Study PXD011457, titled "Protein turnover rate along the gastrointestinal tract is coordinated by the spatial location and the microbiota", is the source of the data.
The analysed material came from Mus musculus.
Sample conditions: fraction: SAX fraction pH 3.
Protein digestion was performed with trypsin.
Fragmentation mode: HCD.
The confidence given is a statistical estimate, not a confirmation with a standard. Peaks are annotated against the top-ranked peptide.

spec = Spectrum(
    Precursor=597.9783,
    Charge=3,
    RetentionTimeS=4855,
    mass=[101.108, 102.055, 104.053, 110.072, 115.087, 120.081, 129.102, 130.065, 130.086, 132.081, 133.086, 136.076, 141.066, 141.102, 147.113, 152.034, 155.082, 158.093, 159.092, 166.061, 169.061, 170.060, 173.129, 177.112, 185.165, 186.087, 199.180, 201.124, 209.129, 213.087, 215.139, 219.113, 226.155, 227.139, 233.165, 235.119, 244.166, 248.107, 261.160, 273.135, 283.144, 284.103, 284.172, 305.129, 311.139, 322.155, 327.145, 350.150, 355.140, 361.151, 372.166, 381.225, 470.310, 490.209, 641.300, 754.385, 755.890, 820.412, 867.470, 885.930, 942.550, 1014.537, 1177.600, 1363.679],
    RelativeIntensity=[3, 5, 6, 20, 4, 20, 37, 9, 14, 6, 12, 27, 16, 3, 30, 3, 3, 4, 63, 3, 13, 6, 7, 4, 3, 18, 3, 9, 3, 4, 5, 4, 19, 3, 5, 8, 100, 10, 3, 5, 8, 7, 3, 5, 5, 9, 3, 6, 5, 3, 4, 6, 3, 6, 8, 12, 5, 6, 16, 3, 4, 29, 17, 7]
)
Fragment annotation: 147.113 is y1 | 244.166 is y2 | 186.087 is b2 | 372.166 is b3 | 129.102 is y1-H2O | 130.086 is y1-NH3 | 226.155 is y2-H2O | 227.139 is y2-NH3 | 169.061 is b2-NH3 | 355.140 is b3-NH3 | 158.093 is a2 | 213.087 is internal PD | 233.165 is internal FL-CO | 261.160 is internal FL | 283.144 is internal YF-CO | 311.139 is internal YF | 322.155 is internal WY-CO | 350.150 is internal WY | 101.108 is imm K | 120.081 is imm F | 136.076 is imm Y | 159.092 is imm W
Plausible peptides:
- ANWYFLLARSNPDPK [fairly confident, 90%]
Modifications: none
Formula: C84H122N22O22
Calculated monoisotopic mass: 1790.9104 Da
Precursor error: +1.5 ppm
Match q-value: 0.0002
Precursor neutral mass: 1790.913 Da
Stretches of unproven order: A1-N2, Y4-D13